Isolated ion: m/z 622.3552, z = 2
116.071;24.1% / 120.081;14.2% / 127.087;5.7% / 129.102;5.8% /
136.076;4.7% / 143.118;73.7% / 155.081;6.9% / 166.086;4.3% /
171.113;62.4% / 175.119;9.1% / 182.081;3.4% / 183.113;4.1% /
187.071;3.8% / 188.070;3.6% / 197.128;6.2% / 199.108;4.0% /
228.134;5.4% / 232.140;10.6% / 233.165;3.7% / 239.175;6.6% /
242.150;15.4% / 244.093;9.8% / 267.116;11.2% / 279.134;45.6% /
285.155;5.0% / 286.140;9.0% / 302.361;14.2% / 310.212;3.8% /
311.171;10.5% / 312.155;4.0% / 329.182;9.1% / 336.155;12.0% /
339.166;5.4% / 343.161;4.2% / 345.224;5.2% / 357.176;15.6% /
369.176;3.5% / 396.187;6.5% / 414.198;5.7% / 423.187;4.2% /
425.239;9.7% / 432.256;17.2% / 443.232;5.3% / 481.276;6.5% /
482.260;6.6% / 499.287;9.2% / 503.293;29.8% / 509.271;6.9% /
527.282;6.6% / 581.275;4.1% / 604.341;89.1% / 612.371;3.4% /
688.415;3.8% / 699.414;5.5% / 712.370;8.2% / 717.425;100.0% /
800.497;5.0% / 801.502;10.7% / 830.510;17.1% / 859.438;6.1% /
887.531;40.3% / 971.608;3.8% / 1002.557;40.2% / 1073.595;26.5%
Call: GLADGLLTASIGR, probability 99%
PTMs: none | Elemental formula: C53H94N16O18 | Calculated monoisotopic mass: 1242.6932 Da | Precursor error: +2.1 ppm | Share of listed intensity explained: 68% | Observed mass: 1242.696 Da | Order taken from the database: G1-L2
Peak labels: 717.425 [y7], 604.341 [y6], 143.118 [a2], 171.113 [b2], 887.531 [y9], 1002.557 [y10], 503.293 [y5], 1073.595 [y11], 432.256 [y4], 830.510 [y8], 357.176 [b4], 242.150 [b3], 232.140 [y2], 244.093 [internal-ADG], 499.287 [a6], 175.119 [y1], 329.182 [a4], 286.140 [internal-DGL], 509.271 [b6-H2O], 527.282 [b6], 396.187 [b5-H2O], 414.198 [b5], 699.414 [y7-H2O], 339.166 [b4-H2O], 345.224 [y3], 187.071 [internal-AD]

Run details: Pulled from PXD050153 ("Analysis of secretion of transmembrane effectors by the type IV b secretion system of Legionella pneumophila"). The biological material was derived from Legionella pneumophila. The proteins had been digested by trypsin. Precursors were fragmented using HCD; instrument: Q Exactive.